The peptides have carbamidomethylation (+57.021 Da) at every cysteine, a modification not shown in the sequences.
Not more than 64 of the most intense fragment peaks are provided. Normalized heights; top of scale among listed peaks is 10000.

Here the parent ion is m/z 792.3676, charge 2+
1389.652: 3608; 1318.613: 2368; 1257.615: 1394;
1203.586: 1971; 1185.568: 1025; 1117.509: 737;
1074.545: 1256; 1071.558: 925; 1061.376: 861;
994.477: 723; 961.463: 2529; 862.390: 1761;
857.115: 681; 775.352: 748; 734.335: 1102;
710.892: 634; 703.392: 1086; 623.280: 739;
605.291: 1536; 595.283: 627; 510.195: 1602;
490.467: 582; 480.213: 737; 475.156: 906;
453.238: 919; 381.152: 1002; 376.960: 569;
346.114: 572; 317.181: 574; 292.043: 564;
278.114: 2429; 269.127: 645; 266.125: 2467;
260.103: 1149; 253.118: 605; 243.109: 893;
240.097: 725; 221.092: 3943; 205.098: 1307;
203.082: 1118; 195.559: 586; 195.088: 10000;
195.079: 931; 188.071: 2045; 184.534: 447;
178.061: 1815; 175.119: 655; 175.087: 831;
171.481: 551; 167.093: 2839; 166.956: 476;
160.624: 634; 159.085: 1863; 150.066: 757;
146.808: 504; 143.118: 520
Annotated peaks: 605.29 (y5) | 734.34 (y6 +E) | 862.39 (y7 +Q) | 961.46 (y8 +V) | 1074.55 (y9 +I) | 1203.59 (y10 +E) | 1318.61 (y11 +D) | 1389.65 (y12 +A) | 195.09 (b2 +GH) | 266.13 (b3 +A) | 381.15 (b4 +D) | 510.20 (b5 +E) | 623.28 (b6 +I) | 1185.57 (y10-H2O) | 167.09 (a2) | 595.28 (a6)
Candidates:
1. GHADEIVQERISDD - 0.99
Bonds covered: 8 of 13 | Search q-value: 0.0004 | Protein: T-complex protein 1 subunit alpha (cct-1, P41988) | Taxon: Caenorhabditis elegans | Measured neutral mass: 1582.721 Da | Residues whose order the peaks leave open: G1-H2, R10-D14

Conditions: Source species: Caenorhabditis elegans. Sample conditions: strain: syp-4::ha(ie29); gfp::cosa-1(meIs8); genotype: HA-tagged SYP-4, GFP-tagged COSA-1; material: meiotic nuclei from germline; time: young adult (48 hours after L1); medium: peptone-enriched nematode growth medium with E. coli OP50; treatment: bait: anti-HA antibody (SYP-4::HA); extract: anti-HA immunoprecipitation, in-gel digestion. The digest was prepared with chymotrypsin.